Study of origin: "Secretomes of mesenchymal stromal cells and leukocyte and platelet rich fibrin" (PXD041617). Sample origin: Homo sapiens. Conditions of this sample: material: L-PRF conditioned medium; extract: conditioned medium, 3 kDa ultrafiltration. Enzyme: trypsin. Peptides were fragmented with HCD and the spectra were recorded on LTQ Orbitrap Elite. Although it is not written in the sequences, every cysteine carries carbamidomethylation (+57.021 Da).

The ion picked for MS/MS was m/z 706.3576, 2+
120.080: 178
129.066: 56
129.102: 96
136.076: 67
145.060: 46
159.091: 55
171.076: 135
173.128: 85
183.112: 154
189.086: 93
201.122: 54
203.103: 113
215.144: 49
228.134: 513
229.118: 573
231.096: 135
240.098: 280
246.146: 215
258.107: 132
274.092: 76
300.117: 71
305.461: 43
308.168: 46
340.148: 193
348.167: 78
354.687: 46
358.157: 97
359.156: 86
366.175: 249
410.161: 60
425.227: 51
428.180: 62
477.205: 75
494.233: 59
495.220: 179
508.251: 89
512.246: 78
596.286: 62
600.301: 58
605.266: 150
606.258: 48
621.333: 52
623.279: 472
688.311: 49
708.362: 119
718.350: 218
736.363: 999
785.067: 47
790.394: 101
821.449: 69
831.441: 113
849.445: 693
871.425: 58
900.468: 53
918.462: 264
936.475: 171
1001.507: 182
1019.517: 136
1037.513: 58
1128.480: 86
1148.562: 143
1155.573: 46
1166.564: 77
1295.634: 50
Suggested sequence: EVHEQLLSTEQV (high)
Modified residues: none | Molecular formula: C60H98N16O23 | Calculated mass: 1410.6991 Da | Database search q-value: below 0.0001 | Source protein: Multimerin-1 (MMRN1, Q13201) | Protein positions: 515-526 | Species: Homo sapiens | Peptide ends: one end was not made by the enzyme | Residues the ladder does not order: E1-V2, T9-E10, Q11-V12
Fragment ions:
246.146: y2
229.118: b2
366.175: b3
495.220: b4
623.279: b5
736.363: b6
849.445: b7
425.227: b7 2+
936.475: b8
1166.564: b10
228.134: y2-H2O
358.157: y3-NH3
900.468: y8-NH3
348.167: b3-H2O
477.205: b4-H2O
605.266: b5-H2O
606.258: b5-NH3
718.350: b6-H2O
831.441: b7-H2O
918.462: b8-H2O
1019.517: b9-H2O
1148.562: b10-H2O
201.122: a2
708.362: a6
821.449: a7
171.076: int. ST-H2O
189.086: int. ST
203.103: int. TE-CO
231.096: int. TE
240.098: int. EQ-H2O
258.107: int. EQ
359.156: int. TEQ
494.233: int. VHEQ
508.251: int. HEQL